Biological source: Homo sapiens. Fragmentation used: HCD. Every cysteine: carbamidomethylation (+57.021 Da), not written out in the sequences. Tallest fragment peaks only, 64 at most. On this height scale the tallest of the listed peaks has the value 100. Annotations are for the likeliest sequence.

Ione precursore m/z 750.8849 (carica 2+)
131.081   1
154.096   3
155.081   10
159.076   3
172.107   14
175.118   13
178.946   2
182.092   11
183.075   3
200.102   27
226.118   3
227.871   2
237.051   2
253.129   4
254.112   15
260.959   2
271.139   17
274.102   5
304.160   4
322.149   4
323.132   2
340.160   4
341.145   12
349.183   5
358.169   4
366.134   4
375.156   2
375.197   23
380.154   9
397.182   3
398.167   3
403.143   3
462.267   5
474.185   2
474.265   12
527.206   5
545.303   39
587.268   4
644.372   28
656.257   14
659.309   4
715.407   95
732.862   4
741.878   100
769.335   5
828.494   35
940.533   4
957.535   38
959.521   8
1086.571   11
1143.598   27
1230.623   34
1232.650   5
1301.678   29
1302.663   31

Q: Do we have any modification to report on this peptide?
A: None to report.

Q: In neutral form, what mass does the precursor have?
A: From (m/z − 1.00728) × 2 we get 1499.755 Da.

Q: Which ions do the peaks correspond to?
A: 175.118 -> y(1); 304.160 -> y(2); 375.197 -> y(3); 474.265 -> y(4); 545.303 -> y(5); 644.372 -> y(6); 715.407 -> y(7); 828.494 -> y(8); 957.535 -> y(9); 1086.571 -> y(10); 1143.598 -> y(11); 1230.623 -> y(12); 1301.678 -> y(13); 200.102 -> b(2); 271.139 -> b(3); 358.169 -> b(4); 182.092 -> b(2)-H2O; 183.075 -> b(2)-NH3; 253.129 -> b(3)-H2O; 254.112 -> b(3)-NH3; 340.160 -> b(4)-H2O; 341.145 -> b(4)-NH3; 397.182 -> b(5)-H2O; 398.167 -> b(5)-NH3; 527.206 -> b(6)-NH3; 656.257 -> b(7)-NH3; 769.335 -> b(8)-NH3; 172.107 -> a(2); 741.878 -> p-H2O++; 131.081 -> int. AS-CO; 159.076 -> int. AS; 274.102 -> int. SGE; 403.143 -> int. SGEE

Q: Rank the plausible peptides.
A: QAASGEELAVAVAER
Confidence in the match: firm
Lower-ranked matches: n/a

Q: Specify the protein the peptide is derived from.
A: Retinaldehyde-binding protein 1 (RLBP1, P12271), residues 73 to 87.